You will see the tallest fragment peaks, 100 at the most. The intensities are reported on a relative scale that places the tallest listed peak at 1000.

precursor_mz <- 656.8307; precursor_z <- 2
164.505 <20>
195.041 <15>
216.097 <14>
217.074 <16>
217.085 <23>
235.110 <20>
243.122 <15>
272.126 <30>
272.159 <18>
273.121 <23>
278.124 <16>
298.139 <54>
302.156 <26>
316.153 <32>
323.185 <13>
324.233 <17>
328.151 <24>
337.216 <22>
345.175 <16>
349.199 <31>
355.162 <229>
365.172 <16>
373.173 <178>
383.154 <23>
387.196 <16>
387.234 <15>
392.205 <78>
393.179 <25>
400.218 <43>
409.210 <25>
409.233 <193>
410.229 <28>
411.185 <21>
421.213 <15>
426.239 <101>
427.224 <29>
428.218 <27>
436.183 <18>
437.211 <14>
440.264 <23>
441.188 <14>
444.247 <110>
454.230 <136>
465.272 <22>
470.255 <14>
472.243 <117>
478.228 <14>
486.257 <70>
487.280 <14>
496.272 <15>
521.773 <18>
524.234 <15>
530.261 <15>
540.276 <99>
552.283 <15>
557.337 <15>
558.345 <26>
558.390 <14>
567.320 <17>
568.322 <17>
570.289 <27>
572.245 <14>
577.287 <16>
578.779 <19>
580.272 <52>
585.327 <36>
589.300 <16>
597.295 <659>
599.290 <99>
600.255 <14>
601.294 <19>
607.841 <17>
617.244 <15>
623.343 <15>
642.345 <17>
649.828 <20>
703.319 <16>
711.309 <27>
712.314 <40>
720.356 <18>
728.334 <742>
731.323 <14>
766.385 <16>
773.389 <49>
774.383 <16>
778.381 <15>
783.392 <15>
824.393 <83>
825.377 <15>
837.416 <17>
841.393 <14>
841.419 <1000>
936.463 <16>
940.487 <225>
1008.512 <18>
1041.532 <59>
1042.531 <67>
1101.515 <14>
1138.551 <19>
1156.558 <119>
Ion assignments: 841.419: y7, 728.334: y6, 597.295: y5, 355.162: b4-H2O, 940.487: y8, 409.233: y3, 373.173: b4, 454.230: b5-H2O, 1156.558: y10, 472.243: b5, 444.247: a5, 540.276: y4, 824.393: y7-NH3, 392.205: y3-NH3, 1042.531: y9 13C, 1041.532: y9, 298.139: int. VDT-H2O, 580.272: y5-NH3, 773.389: b8, 585.327: b6, 316.153: int. VDT, 272.126: b3, 711.309: y6-NH3, 302.156: int. IMG, 217.085: int. DT, 1138.551: b11, 578.779: y10²⁺, 567.320: b6-H2O, 421.213: y7²⁺
Putative peptide: GVDTVIMGMPHR
Confidence in the match: firm, 99%
Mods: none
Monoisotopic mass: 1311.6428 Da
Precursor mass error: +3.1 ppm
Cleavages seen: 9 of 11
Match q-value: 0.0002
Measured neutral mass: 1311.647 Da

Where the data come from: Taxon: Adineta vaga. Sample conditions: material: whole animal soluble protein extract. Digestion enzyme: trypsin. The mass spectrometer was timsTOF Pro.